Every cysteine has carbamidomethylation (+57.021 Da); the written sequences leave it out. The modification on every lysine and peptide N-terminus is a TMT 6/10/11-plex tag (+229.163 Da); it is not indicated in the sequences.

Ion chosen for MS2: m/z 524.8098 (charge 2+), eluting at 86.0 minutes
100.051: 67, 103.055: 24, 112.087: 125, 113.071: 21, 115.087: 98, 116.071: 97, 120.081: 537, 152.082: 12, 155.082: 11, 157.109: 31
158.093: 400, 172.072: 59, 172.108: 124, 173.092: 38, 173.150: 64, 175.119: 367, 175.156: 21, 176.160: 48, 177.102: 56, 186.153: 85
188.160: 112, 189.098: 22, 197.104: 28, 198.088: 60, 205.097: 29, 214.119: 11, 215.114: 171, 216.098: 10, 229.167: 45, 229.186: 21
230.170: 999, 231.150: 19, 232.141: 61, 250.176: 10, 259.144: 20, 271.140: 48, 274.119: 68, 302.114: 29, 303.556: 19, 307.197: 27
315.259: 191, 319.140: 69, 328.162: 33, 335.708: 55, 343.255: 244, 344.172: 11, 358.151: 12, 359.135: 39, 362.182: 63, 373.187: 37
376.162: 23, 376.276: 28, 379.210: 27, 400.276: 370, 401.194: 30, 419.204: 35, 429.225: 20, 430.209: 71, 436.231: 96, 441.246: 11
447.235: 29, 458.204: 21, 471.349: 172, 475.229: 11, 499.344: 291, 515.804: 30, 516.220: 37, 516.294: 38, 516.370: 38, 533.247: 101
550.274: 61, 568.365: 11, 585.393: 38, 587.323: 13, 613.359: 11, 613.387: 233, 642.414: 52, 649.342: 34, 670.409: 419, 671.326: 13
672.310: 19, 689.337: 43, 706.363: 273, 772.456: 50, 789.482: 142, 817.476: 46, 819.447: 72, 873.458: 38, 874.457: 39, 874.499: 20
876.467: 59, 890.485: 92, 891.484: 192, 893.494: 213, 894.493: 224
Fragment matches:
- 175.119: y1
- 232.141: y2
- 379.210: y3
- 436.231: y4
- 550.274: y5
- 649.342: y6
- 706.363: y7
- 343.255: b1
- 400.276: b2
- 499.344: b3
- 613.387: b4
- 670.409: b5
- 817.476: b6
- 874.499: b7
- 157.109: y1-H2O
- 158.093: y1-NH3
- 215.114: y2-NH3
- 362.182: y3-NH3
- 419.204: y4-NH3
- 533.247: y5-NH3
- 689.337: y7-NH3
- 315.259: a1
- 471.349: a3
- 585.393: a4
- 642.414: a5
- 789.482: a6
- 515.804: prec-H2O(2+)
- 516.294: prec-NH3(2+)
- 172.072: int NG
- 177.102: int GF-CO
- 205.097: int GF
- 214.119: int VN
- 271.140: int GVN
- 319.140: int NGF
- 328.162: int GVNG
- 376.162: int NGFG
- 112.087: imm(R-NH3)
- 120.081: imm(F)
- 230.170: tag ion
Best match: LGVNGFGR [0.99]
Modified residues: only the fixed ones
Mass error: +2.1 ppm
Source protein: Glyceraldehyde 3-phosphate dehydrogenase NAD(P) binding domain-containing protein (EMIHUDRAFT_421124, R1F431)
Taxon: Emiliania huxleyi
Measured neutral mass: 1047.605 Da
Order not fixed by the main ion series: none

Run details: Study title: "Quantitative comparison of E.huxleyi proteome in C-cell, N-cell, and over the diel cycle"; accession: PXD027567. Species: Emiliania huxleyi. Proteins were subjected to digestion with trypsin. Fragmentation: HCD; instrument: Q Exactive HF.